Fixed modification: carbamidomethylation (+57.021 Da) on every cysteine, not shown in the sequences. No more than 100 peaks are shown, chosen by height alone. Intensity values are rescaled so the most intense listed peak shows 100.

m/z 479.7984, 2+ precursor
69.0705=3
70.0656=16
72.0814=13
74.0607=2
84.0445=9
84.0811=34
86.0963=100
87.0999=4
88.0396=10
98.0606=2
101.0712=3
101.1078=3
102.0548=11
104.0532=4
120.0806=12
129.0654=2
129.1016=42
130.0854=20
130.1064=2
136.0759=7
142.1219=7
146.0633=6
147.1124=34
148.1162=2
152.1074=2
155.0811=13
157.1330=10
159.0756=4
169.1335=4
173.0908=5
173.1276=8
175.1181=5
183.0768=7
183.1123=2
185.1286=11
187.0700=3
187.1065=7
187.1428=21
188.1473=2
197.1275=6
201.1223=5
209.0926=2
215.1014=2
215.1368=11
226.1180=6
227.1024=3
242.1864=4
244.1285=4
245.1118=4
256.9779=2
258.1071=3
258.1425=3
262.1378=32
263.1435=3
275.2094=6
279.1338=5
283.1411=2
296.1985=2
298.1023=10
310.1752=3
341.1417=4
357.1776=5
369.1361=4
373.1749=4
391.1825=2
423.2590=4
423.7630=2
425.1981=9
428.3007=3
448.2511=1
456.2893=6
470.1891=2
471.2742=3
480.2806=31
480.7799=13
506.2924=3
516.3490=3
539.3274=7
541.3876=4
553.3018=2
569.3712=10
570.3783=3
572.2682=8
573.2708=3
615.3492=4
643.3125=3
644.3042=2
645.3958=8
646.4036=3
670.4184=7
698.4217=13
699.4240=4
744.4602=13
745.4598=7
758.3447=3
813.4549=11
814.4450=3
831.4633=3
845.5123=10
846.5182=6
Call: ITVEQLKK
ID confidence: very high, 99%
Lower-ranked matches: none
Modified residues: none
Monoisotopic mass: 957.5859 Da
Intensity explained: 49%
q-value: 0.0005
Taxon: Saccharomyces cerevisiae
Residues the ladder does not order: Q5-L6
Marked peaks: 147.11 (y_1 +K), 275.21 (y_2 +K), 516.35 (y_4 +QL), 645.40 (y_5 +E), 744.46 (y_6 +V), 845.51 (y_7 +T), 423.26 (y_7(2+)), 215.14 (b_2 +IT), 129.10 (y_1-H2O), 130.09 (y_1-NH3), 197.13 (b_2-H2O), 296.20 (b_3-H2O), 553.30 (b_5-H2O), 187.14 (a_2), 357.18 (internal VEQ), 72.08 (immonium V), 74.06 (immonium T), 84.04 (immonium E-H2O), 84.08 (immonium K-NH3), 86.10 (immonium L/I), 101.07 (immonium Q), 101.11 (immonium K), 102.05 (immonium E), 87.10 (immonium L/I+i), 130.11 (y_1-H2O+i), 148.12 (y_1+i), 188.15 (a_2+i), 423.76 (y_7(2+)+i), 646.40 (y_5+i), 745.46 (y_6+i), 846.52 (y_7+i)

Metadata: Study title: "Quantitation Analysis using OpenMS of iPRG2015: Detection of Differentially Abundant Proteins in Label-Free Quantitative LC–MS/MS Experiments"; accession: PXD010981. The sample originates from Saccharomyces cerevisiae. Recorded for this sample: strain: S288c (ATCC 204508); material: tryptic digest of whole cells with spiked-in protein digests; spike-in mixture: sample 1. For digestion, trypsin was used. Mass spectrometer Q Exactive, fragmentation HCD.